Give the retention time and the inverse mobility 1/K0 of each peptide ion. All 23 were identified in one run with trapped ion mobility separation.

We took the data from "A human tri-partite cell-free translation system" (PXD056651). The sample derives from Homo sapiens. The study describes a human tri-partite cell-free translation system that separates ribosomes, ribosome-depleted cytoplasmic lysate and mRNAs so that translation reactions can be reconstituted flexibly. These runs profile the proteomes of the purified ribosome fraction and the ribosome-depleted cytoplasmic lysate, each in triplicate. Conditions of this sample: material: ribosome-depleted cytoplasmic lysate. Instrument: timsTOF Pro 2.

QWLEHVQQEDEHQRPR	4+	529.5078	26.6	0.772
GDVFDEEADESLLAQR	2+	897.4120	75.4	1.087
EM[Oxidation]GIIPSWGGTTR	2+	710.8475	68.4	0.968
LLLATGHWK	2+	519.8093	50.4	0.893
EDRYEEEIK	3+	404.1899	19.9	0.724
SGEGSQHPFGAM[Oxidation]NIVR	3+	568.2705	37.6	0.780
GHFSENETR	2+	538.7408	9.3	0.833
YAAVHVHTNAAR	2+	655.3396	13.5	0.919
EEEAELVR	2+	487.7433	26.1	0.822
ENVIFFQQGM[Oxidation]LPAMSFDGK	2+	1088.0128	101.6	1.190
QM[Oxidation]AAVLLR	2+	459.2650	39.2	0.827
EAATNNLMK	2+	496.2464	21.8	0.820
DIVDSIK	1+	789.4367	67.9	0.989
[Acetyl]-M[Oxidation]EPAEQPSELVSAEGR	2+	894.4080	62.4	1.107
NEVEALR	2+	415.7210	21.8	0.759
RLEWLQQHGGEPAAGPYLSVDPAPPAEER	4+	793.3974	74.9	1.024
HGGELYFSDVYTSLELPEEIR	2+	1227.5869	100.6	1.338
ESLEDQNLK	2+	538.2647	25.1	0.835
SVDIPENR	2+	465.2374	26.1	0.794
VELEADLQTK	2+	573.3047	46.4	0.877
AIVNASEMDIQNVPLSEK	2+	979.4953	76.4	1.132
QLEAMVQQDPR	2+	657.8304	39.0	0.946
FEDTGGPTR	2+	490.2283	16.1	0.813